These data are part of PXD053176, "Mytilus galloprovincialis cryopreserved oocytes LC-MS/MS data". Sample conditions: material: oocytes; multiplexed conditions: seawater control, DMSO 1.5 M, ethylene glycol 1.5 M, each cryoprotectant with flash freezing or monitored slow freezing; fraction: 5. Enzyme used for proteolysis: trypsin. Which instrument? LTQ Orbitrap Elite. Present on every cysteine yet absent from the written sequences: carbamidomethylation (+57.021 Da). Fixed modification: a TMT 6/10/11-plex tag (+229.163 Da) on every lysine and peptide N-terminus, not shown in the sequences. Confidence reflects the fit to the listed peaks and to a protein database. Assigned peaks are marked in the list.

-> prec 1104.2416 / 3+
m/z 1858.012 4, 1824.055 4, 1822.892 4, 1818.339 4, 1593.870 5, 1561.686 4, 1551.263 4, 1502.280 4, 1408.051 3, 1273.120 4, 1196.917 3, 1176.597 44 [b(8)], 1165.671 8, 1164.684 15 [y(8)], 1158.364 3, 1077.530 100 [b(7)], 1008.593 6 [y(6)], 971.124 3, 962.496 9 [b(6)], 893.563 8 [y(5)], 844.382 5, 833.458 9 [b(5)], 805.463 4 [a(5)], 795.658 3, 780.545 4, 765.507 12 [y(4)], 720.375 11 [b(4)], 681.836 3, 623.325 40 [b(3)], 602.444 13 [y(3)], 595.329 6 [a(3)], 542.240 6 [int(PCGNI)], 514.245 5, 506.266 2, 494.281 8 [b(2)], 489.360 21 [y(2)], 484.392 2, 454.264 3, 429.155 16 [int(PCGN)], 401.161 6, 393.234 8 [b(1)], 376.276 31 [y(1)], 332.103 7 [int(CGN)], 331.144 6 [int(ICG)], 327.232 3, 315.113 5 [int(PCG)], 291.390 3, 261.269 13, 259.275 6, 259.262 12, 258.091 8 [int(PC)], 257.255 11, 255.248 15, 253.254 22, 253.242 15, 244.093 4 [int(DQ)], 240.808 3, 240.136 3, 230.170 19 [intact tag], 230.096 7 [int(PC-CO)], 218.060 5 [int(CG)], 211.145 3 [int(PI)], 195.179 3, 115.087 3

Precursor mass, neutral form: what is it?
Take the m/z, subtract 1.00728, multiply what remains by 3, and you get 3309.703 Da.

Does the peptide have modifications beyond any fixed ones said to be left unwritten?
None to report.

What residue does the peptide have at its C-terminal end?
Lysine [K].

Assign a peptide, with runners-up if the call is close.
YTEPIEDVPCGNICGLVGVDQYLIK
Certainty: 0.99

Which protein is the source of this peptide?
Elongation factor 2 (MGAL_10B026869, A0A8B6EYD8), residues 441 to 465.